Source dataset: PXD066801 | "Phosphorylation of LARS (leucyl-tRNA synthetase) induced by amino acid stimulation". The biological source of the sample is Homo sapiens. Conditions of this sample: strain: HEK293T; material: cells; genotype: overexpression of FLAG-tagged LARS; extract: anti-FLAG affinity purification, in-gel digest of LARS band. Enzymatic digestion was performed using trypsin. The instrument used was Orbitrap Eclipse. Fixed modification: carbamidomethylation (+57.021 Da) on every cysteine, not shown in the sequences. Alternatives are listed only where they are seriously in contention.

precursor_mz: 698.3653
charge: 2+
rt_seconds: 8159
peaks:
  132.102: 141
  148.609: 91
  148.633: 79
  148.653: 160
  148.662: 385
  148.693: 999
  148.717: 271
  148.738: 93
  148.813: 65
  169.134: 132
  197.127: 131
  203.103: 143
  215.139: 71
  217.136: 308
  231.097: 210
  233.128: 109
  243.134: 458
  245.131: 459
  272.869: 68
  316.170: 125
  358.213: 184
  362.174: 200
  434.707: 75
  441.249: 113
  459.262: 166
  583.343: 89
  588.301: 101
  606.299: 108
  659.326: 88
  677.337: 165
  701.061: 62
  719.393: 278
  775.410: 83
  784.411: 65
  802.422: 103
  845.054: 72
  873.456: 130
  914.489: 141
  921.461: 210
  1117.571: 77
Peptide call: LMAPYTPFLTEL (very likely)
PTMs: none; Error: +0.3 ppm; Matched intensity: 44%; Bonds covered: 5 of 11; Source protein: Isoleucine--tRNA ligase, cytoplasmic (IARS1, P41252); Taxon: Homo sapiens; Peptide ends: one end was not made by the enzyme; Residues the ladder does not order: L1-M2, P4-T6, P7-F8, L9-E11
Labelled peaks: 132.102 is y1, 719.393 is y6, 245.131 is b2, 316.170 is b3, 677.337 is b6, 921.461 is b8, 243.134 is y2-H2O, 802.422 is y7-H2O, 659.326 is b6-H2O, 1117.571 is b10-H2O, 217.136 is a2, 358.213 is internal PFL, 362.174 is internal PYT, 459.262 is internal TPFL, 588.301 is internal PFLTE